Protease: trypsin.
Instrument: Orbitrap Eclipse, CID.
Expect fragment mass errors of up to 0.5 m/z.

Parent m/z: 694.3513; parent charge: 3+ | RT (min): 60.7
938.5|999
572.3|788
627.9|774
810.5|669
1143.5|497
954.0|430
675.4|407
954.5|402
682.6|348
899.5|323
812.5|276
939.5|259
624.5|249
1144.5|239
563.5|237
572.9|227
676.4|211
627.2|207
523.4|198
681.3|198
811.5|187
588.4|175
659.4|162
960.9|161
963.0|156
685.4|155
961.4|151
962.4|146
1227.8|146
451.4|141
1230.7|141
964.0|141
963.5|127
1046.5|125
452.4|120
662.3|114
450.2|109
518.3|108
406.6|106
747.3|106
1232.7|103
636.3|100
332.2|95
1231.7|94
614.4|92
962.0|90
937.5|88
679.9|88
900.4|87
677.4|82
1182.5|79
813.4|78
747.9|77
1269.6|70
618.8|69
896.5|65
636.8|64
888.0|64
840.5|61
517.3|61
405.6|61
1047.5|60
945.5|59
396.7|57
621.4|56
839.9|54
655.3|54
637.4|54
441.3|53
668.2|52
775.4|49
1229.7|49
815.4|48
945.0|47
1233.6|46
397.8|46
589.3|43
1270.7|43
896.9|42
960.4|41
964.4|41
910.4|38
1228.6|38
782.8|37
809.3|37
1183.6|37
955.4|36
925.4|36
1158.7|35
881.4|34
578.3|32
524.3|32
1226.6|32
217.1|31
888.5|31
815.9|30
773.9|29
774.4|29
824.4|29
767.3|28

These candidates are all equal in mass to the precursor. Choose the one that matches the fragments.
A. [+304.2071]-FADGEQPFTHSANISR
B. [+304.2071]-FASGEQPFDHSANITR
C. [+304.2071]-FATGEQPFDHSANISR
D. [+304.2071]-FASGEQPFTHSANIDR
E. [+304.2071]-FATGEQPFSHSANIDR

Answer: E, [+304.2071]-FATGEQPFSHSANIDR.

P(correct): 0.99
Marked peaks:
450.2 → y8^2
517.3 → y4
523.4 → b2
524.3 → b2 iso1
563.5 → y10-H2O^2
572.3 → y10^2
588.4 → y5
589.3 → y5 iso1
624.5 → b3
636.3 → y11^2
675.4 → y6
676.4 → y6 iso1
681.3 → b4
747.3 → b11^2
810.5 → b5
811.5 → b5 iso1
812.5 → y7
813.4 → y7 iso1
815.4 → y15^2
839.9 → b13^2
881.4 → y8-H2O
896.5 → b14^2
899.5 → y8
900.4 → y8 iso1
938.5 → b6
939.5 → b6 iso1
954.0 → b15^2
1046.5 → y9
1047.5 → y9 iso1
1143.5 → y10
1144.5 → y10 iso1
1269.6 → b9
1270.7 → b9 iso1